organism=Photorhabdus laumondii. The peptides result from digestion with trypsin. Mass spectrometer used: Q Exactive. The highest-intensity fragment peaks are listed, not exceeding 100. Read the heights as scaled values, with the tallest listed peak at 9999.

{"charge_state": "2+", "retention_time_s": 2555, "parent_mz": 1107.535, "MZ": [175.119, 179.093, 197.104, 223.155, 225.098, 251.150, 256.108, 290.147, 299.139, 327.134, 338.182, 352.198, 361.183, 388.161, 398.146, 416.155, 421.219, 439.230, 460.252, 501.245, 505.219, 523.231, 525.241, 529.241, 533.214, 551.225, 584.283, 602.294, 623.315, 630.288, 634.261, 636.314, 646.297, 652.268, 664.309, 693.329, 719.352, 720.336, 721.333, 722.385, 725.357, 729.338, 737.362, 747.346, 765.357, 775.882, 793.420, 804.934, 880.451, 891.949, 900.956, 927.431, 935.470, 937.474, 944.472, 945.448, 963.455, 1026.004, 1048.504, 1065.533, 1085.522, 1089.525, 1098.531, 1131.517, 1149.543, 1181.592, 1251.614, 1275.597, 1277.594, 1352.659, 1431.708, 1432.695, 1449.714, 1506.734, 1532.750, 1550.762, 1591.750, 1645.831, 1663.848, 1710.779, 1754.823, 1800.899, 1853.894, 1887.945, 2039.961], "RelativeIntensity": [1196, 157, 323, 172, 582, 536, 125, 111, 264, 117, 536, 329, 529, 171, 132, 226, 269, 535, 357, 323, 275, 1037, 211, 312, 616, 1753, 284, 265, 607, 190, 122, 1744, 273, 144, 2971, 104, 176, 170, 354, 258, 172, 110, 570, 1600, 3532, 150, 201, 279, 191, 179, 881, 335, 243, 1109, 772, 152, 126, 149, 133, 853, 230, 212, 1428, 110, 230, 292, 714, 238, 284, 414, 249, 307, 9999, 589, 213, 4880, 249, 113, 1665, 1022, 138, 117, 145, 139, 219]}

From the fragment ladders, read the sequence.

The neutral mass is 2213.055 Da for the 2+ precursor at m/z 1107.535.

y series from the C-terminal end, starting value H2O + H+ (19.018):
y1 175.119: +156.101 = R
y2 290.147: +115.028 = D
y3 361.183: +71.036 = A
y4 460.252: +99.069 = V
y5 623.315: +163.063 = Y
y6 722.385: +99.070 = V
y7 793.420: +71.035 = A
y8 880.451: +87.031 = S
y9 937.474: +57.023 = G
y10 1065.533: +128.059 = Q
y11 1251.614: +186.081 = W
y12 1352.659: +101.045 = T
y13 1449.714: +97.055 = P
y14 1550.762: +101.048 = T
y15 1663.848: +113.086 = L/I
y16 1800.899: +137.051 = H
y17 1887.945: +87.046 = S
Remainder from the last y ion to MH+: 326.12 = a mass that would fit Y + Y

b ladder from the N-terminus, baseline proton = 1.007:
b2 327.134: +326.127 = a mass that would fit Y + Y
b4 551.225: +224.091 = tentatively H + S, order unknown
b5 664.309: +113.084 = L/I
b6 765.357: +101.048 = T
b8 963.455: +198.098 = tentatively P + T, order unknown
b9 1149.543: +186.088 = W
b10 1277.594: +128.051 = Q
b 1591.750: +314.156 = tentatively K + W, or Q + W, order unknown
b 1754.823: +163.073 = Y
b 1853.894: +99.071 = V
b 2039.961: +186.067 = tentatively W, or A + D, or E + G, order unknown
Delta mass, final b ion to full peptide (MH+ minus water): 156.09 = R

So far the sequence reads {326.127}SHLTPTWQGSAVYVADR, with masses in place of the unread parts. I and L are not distinguished.

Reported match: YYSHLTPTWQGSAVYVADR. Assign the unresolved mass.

YY weighs 326.127, for the gap of 326.127.
Whole peptide: calculated 2213.054 Da, measured 2213.055.

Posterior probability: 99%
Identified fragments: 1449.714 -> y(13) | 1550.762 -> y(14) | 765.357 -> b(6) | 664.309 -> b(5) | 551.225 -> b(4) | 636.314 -> a(5) | 1663.848 -> y(15) | 747.346 -> b(6)-H2O | 1098.531 -> precursor-H2O++ | 175.119 -> y(1) | 937.474 -> y(9) | 523.231 -> a(4) | 900.956 -> y(16)++ | 1065.533 -> y(10) | 944.472 -> y(17)++ | 1251.614 -> y(11) | 533.214 -> b(4)-H2O | 623.315 -> y(5) | 225.098 -> internal SH | 737.362 -> a(6) | 338.182 -> internal SHL | 251.150 -> internal HL | 439.230 -> internal SHLT | 361.183 -> y(3) | 1352.659 -> y(12) | 460.252 -> y(4) | 352.198 -> internal HLT | 197.104 -> internal SH-CO | 501.245 -> internal YSHL | 1432.695 -> y(13)-NH3 | 1277.594 -> b(10) | 646.297 -> b(5)-H2O | 299.139 -> a(2) | 722.385 -> y(6) | 1431.708 -> y(13)-H2O | 1591.750 -> b(14) | 935.470 -> y(17)-H2O++ | 1149.543 -> b(9) | 2039.961 -> b(18) | 1532.750 -> y(14)-H2O | 793.420 -> y(7) | 880.451 -> y(8) | 891.949 -> y(16)-H2O++ | 223.155 -> internal HL-CO | 725.357 -> y(13)++ | 388.161 -> internal YSH | 945.448 -> b(8)-H2O | 775.882 -> y(14)++ | 1026.004 -> y(18)++ | 1853.894 -> b(16) | 1887.945 -> y(17) | 1754.823 -> b(15) | 1048.504 -> y(10)-NH3 | 963.455 -> b(8) | 1800.899 -> y(16) | 327.134 -> b(2) | 1645.831 -> y(15)-H2O | 290.147 -> y(2) | 1131.517 -> b(9)-H2O